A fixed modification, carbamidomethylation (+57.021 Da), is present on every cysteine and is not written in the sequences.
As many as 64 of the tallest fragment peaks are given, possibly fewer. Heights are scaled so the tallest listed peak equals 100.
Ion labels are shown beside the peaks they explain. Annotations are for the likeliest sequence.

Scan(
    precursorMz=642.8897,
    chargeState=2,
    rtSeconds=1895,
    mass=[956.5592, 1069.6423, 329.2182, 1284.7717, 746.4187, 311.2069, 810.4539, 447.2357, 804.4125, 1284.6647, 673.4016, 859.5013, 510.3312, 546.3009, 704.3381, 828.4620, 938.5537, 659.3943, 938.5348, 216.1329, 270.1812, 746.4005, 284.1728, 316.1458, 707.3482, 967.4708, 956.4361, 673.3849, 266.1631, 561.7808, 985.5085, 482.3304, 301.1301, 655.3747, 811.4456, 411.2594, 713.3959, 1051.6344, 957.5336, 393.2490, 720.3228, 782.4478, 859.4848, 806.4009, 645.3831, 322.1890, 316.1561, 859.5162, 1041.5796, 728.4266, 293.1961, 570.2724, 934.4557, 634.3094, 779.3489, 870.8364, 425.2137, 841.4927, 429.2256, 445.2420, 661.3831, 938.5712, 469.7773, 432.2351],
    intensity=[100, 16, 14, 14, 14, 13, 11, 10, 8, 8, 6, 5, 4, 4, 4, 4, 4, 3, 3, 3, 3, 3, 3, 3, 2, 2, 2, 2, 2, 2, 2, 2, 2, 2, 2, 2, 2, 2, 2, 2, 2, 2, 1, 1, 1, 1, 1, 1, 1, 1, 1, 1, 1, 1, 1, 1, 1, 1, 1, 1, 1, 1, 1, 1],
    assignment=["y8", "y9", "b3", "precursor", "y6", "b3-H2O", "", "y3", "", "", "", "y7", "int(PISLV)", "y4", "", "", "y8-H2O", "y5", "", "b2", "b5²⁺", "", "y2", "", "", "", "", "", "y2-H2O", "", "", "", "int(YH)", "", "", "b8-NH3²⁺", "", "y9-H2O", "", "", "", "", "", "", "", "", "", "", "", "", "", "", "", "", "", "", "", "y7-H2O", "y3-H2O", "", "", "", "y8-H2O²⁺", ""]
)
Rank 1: SKIPISLVYHK (almost certain)
Chemical formula: C61H101N15O15
Error: +3.6 ppm
Intensity explained: 69%
Bonds covered: 8 of 10
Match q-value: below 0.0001
Measured neutral mass: 1283.765 Da

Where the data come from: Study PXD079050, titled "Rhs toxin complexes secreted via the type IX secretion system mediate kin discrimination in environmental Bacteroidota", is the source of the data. In terms of species, the sample is from Chryseobacterium nematophagum. Conditions of this sample: material: culture supernatant (secreted proteins); time: overnight culture; extract: TCA precipitation. The enzyme used for digestion was trypsin. The spectra were recorded on timsTOF HT.